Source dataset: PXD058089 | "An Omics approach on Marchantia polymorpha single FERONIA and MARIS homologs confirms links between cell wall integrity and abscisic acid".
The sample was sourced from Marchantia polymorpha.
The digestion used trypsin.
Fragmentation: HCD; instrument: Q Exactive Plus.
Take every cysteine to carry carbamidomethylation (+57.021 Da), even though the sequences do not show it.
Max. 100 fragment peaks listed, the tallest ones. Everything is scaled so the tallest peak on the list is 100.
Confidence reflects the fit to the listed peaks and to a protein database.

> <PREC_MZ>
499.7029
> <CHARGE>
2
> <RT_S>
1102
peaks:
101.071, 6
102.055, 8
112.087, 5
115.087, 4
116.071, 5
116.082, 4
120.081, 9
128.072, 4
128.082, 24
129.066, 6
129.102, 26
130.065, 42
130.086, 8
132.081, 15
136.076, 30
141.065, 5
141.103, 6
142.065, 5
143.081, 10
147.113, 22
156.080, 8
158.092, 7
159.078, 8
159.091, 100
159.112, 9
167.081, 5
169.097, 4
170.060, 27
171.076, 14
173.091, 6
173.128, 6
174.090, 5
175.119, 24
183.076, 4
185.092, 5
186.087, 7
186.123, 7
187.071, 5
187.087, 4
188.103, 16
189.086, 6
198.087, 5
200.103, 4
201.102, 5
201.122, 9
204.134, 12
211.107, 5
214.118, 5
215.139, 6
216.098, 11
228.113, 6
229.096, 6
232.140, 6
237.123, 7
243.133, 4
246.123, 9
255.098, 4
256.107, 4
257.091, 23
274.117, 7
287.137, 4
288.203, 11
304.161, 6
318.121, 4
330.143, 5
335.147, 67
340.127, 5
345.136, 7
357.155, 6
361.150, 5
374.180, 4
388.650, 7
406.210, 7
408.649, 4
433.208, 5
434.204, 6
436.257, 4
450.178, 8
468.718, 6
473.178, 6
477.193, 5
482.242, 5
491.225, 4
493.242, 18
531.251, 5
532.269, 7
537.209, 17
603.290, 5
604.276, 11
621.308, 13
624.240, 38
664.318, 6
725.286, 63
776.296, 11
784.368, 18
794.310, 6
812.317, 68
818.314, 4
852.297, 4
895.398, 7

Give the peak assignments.
112.087 → imm. R-NH3
158.092 → y1-NH3
159.091 → imm. W
175.119 → y1
246.123 → a2
256.107 → b2-H2O
274.117 → b2
318.121 → y2-NH3
335.147 → y2
357.155 → b3-H2O
450.178 → y3
537.209 → y4
624.240 → y5
725.286 → y6
794.310 → y7-H2O
812.317 → y7

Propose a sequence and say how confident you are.
- WSTSSDCR 99%

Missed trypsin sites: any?
Zero missed sites.